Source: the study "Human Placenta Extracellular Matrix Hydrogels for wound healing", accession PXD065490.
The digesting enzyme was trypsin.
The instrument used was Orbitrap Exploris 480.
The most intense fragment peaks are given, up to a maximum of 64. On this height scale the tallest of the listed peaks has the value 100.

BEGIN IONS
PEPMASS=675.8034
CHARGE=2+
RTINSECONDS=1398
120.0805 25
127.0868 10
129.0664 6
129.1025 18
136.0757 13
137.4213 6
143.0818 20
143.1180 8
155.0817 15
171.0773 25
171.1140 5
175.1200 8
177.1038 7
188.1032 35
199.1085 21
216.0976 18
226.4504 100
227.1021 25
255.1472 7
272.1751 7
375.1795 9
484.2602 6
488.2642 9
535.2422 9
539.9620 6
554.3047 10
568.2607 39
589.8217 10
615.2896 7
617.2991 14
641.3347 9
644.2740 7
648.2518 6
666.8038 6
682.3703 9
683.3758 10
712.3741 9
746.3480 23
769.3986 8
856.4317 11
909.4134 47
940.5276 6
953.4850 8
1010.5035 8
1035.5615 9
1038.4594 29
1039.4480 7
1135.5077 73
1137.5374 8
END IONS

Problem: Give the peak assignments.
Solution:
ion	m/z
y1 +R	175.12
y2 +P	272.18
y3 +C	375.18
y4 +L	488.26
y5 +E	617.30
y6 +E	746.35
y7 +Y	909.41
y8 +E	1038.46
y9 +P	1135.51
y9++	568.26
b2 +NT	216.10
y2-NH3	255.15
a2	188.10
parent-H2O++	666.80
internal-TP-CO	171.11
internal-TP	199.11
internal-PE	227.10
internal-YEEL	535.24
internal-PEYEE	648.25
immonium Y	136.08

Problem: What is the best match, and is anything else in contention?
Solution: {"NTPEYEELCPR": "99%"}

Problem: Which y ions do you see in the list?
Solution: y1, y2, y3, y4, y5, y6, y7, y8 and y9.